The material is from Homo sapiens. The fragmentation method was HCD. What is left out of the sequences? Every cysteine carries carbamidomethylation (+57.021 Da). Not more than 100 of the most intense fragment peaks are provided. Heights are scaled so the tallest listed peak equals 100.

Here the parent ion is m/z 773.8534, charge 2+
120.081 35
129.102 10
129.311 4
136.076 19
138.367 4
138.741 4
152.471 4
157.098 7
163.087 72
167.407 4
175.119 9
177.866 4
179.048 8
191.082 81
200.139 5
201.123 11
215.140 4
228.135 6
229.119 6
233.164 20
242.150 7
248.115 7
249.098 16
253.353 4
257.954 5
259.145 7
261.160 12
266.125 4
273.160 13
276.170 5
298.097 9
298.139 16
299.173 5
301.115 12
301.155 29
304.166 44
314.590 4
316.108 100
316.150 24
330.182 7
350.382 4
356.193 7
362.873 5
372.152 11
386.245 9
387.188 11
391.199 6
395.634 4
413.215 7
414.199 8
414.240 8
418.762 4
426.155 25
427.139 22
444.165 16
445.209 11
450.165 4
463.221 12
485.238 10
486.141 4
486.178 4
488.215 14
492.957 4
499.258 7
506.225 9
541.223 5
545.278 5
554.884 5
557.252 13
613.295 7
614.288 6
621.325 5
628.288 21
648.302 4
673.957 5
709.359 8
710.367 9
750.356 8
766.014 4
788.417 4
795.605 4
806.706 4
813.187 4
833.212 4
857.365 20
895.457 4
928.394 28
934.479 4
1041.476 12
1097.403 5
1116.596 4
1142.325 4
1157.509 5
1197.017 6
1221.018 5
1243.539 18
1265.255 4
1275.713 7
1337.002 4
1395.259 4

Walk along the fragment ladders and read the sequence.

Neutral precursor mass: 1545.692 Da, from m/z 773.8534 at charge 2+.

Here is the y series, read from the C-terminus and starting from water plus a proton (19.018):
y1 179.048: +160.030 = C(+57.02)
y2 316.108: +137.060 = H
y3 444.165: +128.057 = Q
y4 557.252: +113.087 = L/I
y5 628.288: +71.036 = A
y7 857.365: +229.077 = a gap, perhaps D + N
y8 928.394: +71.029 = A
y9 1041.476: +113.082 = L/I
y11 1243.539: +202.063 = a gap, perhaps A + M, or D + S
From: last y ion; to: whole peptide (MH+); difference: 303.16 = a gap, perhaps F + R

Take a proton (1.007) as the start and read the b series from the N-terminus:
b1 191.082: +190.075 = F with the terminal +43.01
b2 304.166: +113.084 = L/I
b3 391.199: +87.033 = S
b4 506.225: +115.026 = D

That gives [+43.0058]-FLSDLA{229.077}ALQHC; these steps do not settle the rest. Any L could be I.

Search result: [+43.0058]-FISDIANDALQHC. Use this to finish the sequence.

The gap of 229.077 is ND, calculated 229.070.
The whole peptide comes to 1545.688 Da, against 1545.692 measured.

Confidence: 99%
Labelled peaks: y2 316.11, b1 191.08, a1 163.09, b2 304.17, Imm-F 120.08, y8 928.39, y3-H2O 426.16, int ISD 316.15, y3-NH3 427.14, y5 628.29, y7 857.37, y11 1243.54, int ISD-H2O 298.14, y3 444.17, b4-H2O 488.22, y4 557.25, y9 1041.48, int AND 301.12, int SDIA 387.19, int IS 201.12, int ANDA 372.15, y2-H2O 298.10, b4 506.23, int DIAN 414.20, y1 179.05, int LQ 242.15, b3 391.20, int DI 229.12, int IAN 299.17, a2 276.17, int QH 266.13